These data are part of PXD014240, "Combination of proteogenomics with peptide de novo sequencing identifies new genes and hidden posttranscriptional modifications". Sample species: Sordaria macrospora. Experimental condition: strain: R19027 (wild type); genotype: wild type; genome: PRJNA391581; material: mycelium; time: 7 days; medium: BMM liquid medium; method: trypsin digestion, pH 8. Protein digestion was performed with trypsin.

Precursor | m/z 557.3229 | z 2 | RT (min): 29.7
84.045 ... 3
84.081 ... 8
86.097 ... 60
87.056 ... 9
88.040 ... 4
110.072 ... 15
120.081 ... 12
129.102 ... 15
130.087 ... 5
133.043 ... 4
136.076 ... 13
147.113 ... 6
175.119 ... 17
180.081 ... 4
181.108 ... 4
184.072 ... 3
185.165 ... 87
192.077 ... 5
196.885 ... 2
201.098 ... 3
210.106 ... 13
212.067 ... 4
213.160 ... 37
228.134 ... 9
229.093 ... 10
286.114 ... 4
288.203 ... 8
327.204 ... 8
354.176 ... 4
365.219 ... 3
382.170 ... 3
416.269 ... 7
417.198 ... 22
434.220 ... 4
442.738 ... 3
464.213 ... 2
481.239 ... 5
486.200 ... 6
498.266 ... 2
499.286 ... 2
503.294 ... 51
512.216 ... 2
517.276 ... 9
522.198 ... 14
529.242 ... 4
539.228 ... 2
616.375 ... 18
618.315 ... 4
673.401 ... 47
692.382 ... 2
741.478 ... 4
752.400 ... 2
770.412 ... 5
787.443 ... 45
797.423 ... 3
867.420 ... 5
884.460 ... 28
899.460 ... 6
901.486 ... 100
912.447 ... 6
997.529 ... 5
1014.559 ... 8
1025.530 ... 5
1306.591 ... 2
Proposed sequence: VLNNGLSQIR, probability 99%
Elemental formula: C47H84N16O15 | Monoisotopic mass: 1112.6302 Da | Matched intensity: 70% | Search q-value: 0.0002 | Precursor neutral mass: 1112.631 Da | Order not shown by the fragments: S7-Q8
Marked peaks: [(84.045, "Imm-Q-NH3"), (86.097, "Imm-L/I"), (87.056, "Imm-N"), (175.119, "y1"), (185.165, "a2"), (201.098, "int NN-CO"), (213.160, "b2"), (228.134, "int LN"), (229.093, "int NN"), (286.114, "int NNG"), (288.203, "y2"), (327.204, "b3"), (442.738, "y8-NH3²⁺"), (481.239, "b5-NH3"), (498.266, "b5"), (503.294, "y4"), (616.375, "y5"), (673.401, "y6"), (770.412, "y7-NH3"), (787.443, "y7"), (884.460, "y8-NH3"), (901.486, "y8"), (1014.559, "y9")]